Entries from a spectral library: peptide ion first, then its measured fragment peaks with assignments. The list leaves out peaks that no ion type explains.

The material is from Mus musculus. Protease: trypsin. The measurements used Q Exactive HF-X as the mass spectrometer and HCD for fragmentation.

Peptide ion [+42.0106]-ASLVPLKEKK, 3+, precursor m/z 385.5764
BEGIN PEAKS
  84.045=86 (imm(E-H2O))
  84.081=384 (imm(K-NH3))
  86.061=380 (a1+)
  86.097=999 (imm(L/I))
  114.055=568 (b1+)
  129.102=610 (y1-H2O+)
  147.113=331 (y1+)
  173.129=770 (int SL-CO)
  201.123=993 (int SL)
  211.144=126 (int PL)
  275.207=129 (y2+)
  300.192=92 (int SLV)
  362.740=107 (y6-H2O++)
  371.744=555 (y6++)
  421.278=242 (y7++)
  468.284=155 (int PLKE)
  521.336=81 (y9++)
  532.347=95 (y4+)
  596.378=109 (int PLKEK)
  645.434=63 (y5+)
  724.470=45 (y6-H2O+)
  742.481=718 (y6+)
  841.553=73 (y7+)
END PEAKS
Confidence: 0.99